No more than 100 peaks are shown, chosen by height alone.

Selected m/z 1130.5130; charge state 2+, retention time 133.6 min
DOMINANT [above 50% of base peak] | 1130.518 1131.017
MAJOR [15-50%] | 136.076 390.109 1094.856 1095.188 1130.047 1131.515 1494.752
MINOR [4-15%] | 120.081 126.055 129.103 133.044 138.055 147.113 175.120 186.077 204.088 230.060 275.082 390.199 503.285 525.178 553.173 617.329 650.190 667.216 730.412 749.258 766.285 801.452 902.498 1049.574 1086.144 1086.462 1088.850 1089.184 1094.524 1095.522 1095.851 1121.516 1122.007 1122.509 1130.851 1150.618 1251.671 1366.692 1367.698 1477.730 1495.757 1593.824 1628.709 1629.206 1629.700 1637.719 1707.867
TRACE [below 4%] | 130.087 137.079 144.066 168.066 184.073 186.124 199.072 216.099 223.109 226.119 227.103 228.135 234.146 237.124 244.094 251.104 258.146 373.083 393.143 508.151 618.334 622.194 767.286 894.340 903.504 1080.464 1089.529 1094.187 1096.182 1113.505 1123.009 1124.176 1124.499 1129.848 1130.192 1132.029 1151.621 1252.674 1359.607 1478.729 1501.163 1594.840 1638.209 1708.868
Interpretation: C(+57.02)NDYNVQDTTFTALNLNEK
Probability correct: 0.99
Next best: none
Chemical formula: C95H146N26O36S | Monoisotopic mass: 2259.0114 Da | Order not fixed by the main ion series: C1-N2, N17-E18
Peak labels:
1130.518: precursor++
1131.017: precursor++ isotope
1131.515: precursor++ 2nd isotope
136.076: imm. Y
390.109: b3
1494.752: y13
617.329: y5
129.103: y1-H2O
1366.692: y12
902.498: y8
1122.007: precursor-NH3++
730.412: y6
766.285: b6
801.452: y7
275.082: b2
1495.757: y13 isotope
390.199: y3
749.258: b6-NH3
1122.509: precursor-NH3++ isotope
120.081: imm. F
133.044: a1
1121.516: precursor-H2O++
1049.574: y9
1251.671: y11
1150.618: y10
667.216: b5
1477.730: y13-NH3
147.113: y1
553.173: b4
503.285: y4
1367.698: y12 isotope
1593.824: y14
1707.867: y15
650.190: b5-NH3
525.178: a4
137.079: imm. Y isotope
373.083: b3-NH3
1151.621: y10 isotope
216.099: internal QD-CO
903.504: y8 isotope
130.087: y1-NH3
1252.674: y11 isotope
228.135: internal VQ
1594.840: y14 isotope
1708.868: y15 isotope
1123.009: precursor-NH3++ 2nd isotope
767.286: b6 isotope
618.334: y5 isotope
1478.729: y13-NH3 isotope
393.143: internal NDY
244.094: internal QD
258.146: y2-H2O
894.340: b7

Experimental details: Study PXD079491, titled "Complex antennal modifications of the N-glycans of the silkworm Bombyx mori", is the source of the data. The material is from Bombyx mori. The sample: extract: HILIC glycopeptide enrichment, trypsin in-solution digest. Digestion enzyme: trypsin. MS instrument: Q Exactive HF | fragmentation: HCD.